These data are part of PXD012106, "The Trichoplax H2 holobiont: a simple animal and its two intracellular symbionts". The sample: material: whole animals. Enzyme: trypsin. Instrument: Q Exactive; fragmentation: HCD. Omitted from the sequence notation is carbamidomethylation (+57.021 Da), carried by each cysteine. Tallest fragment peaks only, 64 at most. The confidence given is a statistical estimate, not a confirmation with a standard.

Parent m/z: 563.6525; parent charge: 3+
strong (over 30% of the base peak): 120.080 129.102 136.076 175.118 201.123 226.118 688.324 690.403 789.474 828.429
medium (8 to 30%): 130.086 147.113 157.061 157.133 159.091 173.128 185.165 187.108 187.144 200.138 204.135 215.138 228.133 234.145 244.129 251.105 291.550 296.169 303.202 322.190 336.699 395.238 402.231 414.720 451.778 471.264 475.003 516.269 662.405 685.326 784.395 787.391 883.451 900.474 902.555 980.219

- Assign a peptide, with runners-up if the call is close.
  #1 RPHLSVVLVGDNPASK | firm

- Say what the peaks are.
  129.10: y(1)-H2O+
688.32: y(7)+
690.40: b(6)+
789.47: b(7)+
787.39: y(8)+
187.11: b(3)-H2O++
147.11: y(1)+
395.24: b(7)++
883.45: y(9)-NH3+
130.09: y(1)-NH3+
451.78: b(8)++
902.56: b(8)+
900.47: y(9)+
516.27: y(5)+
402.23: y(4)+
336.70: b(6)-H2O++
296.17: b(5)++
662.41: a(6)+
234.15: y(2)+

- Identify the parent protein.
  methenyltetrahydrofolate cyclohydrolase (TRIADDRAFT_50697, B3S4R1, Trichoplax adhaerens), residues 45 to 60.

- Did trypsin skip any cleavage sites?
  None were missed.

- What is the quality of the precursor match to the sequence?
  Taking 563.6529 as the calculated m/z, the error equals -0.8 ppm.

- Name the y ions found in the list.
  y1, y2, y4, y5, y7, y8 and y9.